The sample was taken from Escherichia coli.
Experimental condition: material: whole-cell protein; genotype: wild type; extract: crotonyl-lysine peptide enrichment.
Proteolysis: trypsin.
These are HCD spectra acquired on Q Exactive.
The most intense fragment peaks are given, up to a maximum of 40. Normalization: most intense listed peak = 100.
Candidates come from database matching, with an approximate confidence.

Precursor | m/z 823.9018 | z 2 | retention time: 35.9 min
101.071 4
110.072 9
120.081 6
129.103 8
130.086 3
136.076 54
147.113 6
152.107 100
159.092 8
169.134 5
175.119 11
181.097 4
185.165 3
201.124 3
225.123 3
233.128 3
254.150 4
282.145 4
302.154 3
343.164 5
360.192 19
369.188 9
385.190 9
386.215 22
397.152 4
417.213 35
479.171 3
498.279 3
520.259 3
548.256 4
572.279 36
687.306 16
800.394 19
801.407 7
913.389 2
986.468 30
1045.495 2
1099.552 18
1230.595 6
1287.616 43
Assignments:
m/z 175.119: y1
m/z 386.215: y3
m/z 572.279: y5
m/z 687.306: y6
m/z 800.394: y7
m/z 986.468: y8
m/z 1099.552: y9
m/z 1230.595: y10
m/z 1287.616: y11
m/z 360.192: b2
m/z 417.213: b3
m/z 548.256: b4
m/z 369.188: y3-NH3
m/z 343.164: b2-NH3
m/z 520.259: a4
m/z 254.150: internal K(cr)G
m/z 302.154: internal GML
m/z 385.190: internal K(cr)GM
m/z 136.076: Y immonium
m/z 159.092: W immonium
Assignment: YK(cr)GMLWIDGEPNR
Assignment confidence: 0.99
Runners-up: none found
Precursor mass error: -2.0 ppm
Cleavages seen: 9 of 12
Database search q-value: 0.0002
Species: Escherichia coli
Neutral mass: 1645.789 Da